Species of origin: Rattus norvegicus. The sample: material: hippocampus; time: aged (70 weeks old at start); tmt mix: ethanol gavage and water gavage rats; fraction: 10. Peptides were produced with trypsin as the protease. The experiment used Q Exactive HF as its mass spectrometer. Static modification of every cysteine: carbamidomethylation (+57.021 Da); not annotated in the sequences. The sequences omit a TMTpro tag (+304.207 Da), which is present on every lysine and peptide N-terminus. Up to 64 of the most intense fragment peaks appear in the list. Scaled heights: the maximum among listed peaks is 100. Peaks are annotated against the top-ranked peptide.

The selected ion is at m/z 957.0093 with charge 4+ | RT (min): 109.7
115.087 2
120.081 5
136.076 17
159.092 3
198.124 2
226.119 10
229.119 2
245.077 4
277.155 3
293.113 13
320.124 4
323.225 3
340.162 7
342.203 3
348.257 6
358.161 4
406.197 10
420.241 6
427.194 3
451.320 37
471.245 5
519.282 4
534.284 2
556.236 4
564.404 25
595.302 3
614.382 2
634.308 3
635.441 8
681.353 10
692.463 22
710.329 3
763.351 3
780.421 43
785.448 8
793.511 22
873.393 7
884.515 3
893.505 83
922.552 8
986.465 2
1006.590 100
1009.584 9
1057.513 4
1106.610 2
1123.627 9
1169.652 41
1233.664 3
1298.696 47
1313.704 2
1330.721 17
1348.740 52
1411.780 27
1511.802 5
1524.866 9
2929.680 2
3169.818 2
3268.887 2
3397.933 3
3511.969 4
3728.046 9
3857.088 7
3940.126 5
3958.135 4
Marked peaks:
120.081	F immonium
136.076	Y immonium
198.124	internal PQ-CO
226.119	internal PQ
229.119	internal LD
245.077	internal DE
277.155	internal IY
293.113	internal YE
320.124	internal DFG
340.162	internal PQN
342.203	internal LLD
358.161	internal LDE
406.197	internal IYE
420.241	b1
427.194	internal PQNS
451.320	y1
471.245	internal ELLD
519.282	internal LIYE
534.284	b2
556.236	internal PQNSE
564.404	y2
635.441	y3
681.353	b3
692.463	y4
780.421	b4
793.511	y5
893.505	b5
922.552	y6
1006.590	b6
1009.584	y7
1106.610	y8-NH3
1123.627	y8
1169.652	b7
1298.696	b8
1330.721	y10-H2O
1348.740	y10
1411.780	b9
1511.802	y11
1524.866	b10
Peptide matches:
1. N(+0.98)NFVLIYELLDEILDFGYPQNSETGALK, 95%
Molecular formula: C164[13C]14H272N34[15N]4O54
Theoretical neutral mass: 3824.0057 Da
Precursor mass error: +0.6 ppm
Protein match: AP-2 complex subunit mu (Ap2m1, P84092)
Species: Rattus norvegicus
Stretches of unproven order: D11-G17, P19-Q20